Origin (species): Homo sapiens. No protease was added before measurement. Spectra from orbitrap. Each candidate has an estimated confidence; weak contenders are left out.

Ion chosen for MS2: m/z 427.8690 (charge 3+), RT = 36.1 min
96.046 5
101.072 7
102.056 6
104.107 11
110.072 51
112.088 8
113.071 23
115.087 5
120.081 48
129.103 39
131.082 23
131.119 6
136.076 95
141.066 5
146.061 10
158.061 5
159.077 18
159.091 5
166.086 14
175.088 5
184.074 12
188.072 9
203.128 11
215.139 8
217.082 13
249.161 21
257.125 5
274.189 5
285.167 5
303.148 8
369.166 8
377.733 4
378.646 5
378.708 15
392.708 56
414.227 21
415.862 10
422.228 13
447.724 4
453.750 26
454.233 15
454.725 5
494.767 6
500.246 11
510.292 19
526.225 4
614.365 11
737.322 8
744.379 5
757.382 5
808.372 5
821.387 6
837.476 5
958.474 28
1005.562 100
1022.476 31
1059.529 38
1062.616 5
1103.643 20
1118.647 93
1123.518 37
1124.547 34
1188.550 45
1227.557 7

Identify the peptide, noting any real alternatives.
GTTDVTRTM(ox)HF (firm)

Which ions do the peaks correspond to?
m/z 110.072: Imm-H
m/z 120.081: Imm-F
m/z 1059.529: y9-CH4SO+
m/z 1123.518: y9+
m/z 1022.476: y8+
m/z 958.474: y8-CH4SO+
m/z 131.082: a2+
m/z 159.077: b2+
m/z 454.233: y7++
m/z 166.086: y1+
m/z 422.228: y7-CH4SO++
m/z 112.088: Imm-R-NH3
m/z 303.148: y2+
m/z 744.379: y6-CH4SO+
m/z 141.066: b2-H2O+
m/z 808.372: y6+

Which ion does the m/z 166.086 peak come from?
m/z 166.086 is due to y1+, that is, the last residue (F), charge 1+.

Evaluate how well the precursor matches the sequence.
The calculated m/z equals 427.8679; accordingly, the error equals +2.5 ppm.